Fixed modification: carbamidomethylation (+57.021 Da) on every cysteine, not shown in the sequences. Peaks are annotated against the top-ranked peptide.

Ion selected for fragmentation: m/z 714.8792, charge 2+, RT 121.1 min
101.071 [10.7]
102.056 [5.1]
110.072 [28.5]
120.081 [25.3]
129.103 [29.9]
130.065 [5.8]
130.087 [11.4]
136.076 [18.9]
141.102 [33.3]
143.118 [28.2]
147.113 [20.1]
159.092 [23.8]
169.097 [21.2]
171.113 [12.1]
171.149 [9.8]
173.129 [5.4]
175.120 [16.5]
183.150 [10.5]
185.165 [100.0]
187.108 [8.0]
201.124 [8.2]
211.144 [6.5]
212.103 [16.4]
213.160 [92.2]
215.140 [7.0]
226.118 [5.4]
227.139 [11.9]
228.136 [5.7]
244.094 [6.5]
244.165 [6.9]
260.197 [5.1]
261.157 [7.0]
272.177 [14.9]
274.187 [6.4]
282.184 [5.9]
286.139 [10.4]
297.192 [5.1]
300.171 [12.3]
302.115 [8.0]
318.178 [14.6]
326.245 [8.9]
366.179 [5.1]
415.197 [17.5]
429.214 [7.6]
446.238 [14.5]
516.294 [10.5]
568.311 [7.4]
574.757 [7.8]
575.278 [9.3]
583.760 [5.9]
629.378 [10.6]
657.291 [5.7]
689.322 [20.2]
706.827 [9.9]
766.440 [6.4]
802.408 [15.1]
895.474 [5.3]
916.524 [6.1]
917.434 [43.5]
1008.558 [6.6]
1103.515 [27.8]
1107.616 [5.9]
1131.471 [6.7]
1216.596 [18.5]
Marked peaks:
Imm-Q: 101.07
Imm-E: 102.06
y1-H2O: 129.10
y1-NH3: 130.09
y1: 147.11
Imm-W: 159.09
a2: 185.17
b2: 213.16
IN internal: 228.14
NE internal: 244.09
y2: 261.16
LW-CO internal: 272.18
LW internal: 300.17
WD internal: 302.12
y3: 318.18
b3: 326.25
LWD internal: 415.20
y4-NH3: 429.21
y4: 446.24
y5: 575.28
y6: 689.32
y7: 802.41
y8: 917.43
y9: 1103.52
y10: 1216.60
Sequences that fit: {"LVLWDINEQGNK": "near certain"}
Molecular formula: C64H101N17O20; Error: +2.1 ppm; Explained intensity: 57%; Protein match: Protein dhs-3 (dhs-3, A5JYX5); Residues: 68-79; Organism: Caenorhabditis elegans; Measured neutral mass: 1427.744 Da; Order not shown by the fragments: L1-V2

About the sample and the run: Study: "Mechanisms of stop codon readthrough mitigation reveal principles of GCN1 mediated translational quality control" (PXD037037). Species in the dataset: Caenorhabditis elegans and Homo sapiens. The peptides result from digestion with trypsin. The peptide ions were fragmented by HCD; the mass spectrometer was Q Exactive HF.